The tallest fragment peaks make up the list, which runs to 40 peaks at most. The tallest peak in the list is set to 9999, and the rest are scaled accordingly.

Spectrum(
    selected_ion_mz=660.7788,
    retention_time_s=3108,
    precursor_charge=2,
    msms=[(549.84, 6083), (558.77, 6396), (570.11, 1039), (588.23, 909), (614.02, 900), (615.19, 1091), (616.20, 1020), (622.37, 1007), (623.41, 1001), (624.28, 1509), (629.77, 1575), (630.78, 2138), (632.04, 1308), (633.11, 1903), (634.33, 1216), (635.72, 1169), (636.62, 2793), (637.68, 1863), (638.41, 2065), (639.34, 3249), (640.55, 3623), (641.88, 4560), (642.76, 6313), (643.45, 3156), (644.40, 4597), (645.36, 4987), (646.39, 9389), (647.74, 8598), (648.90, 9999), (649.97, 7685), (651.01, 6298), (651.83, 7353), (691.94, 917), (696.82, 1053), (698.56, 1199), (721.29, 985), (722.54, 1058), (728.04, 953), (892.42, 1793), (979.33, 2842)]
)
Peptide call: FGHSSFYMGC(cam)K
Assignment confidence: 90%
Modifications: carbamidomethylation on C10; Formula: C59H81N15O16S2; Monoisotopic mass: 1319.5427 Da; Share of listed intensity explained: 14%; Cleavages seen: 3 of 10; Source protein: UPF0303 protein YBR137W (YBR137W, P38276); Position in protein: 98-108; Order taken from the database: F1-G2, S5-K11
Assigned peaks:
  558.77 y9(2+)
  651.83 precursor-H2O(2+)
  892.42 y7
  979.33 y8

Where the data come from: The sample material stems from Saccharomyces cerevisiae. Experimental condition: material: daughter cells; treatment: alpha-factor synchronization; time: one cell cycle after G1 release; fraction: fraction 21. Proteins were proteolysed with trypsin. MS/MS acquired on LTQ Orbitrap. Fragment m/z values are accurate only to about 0.5.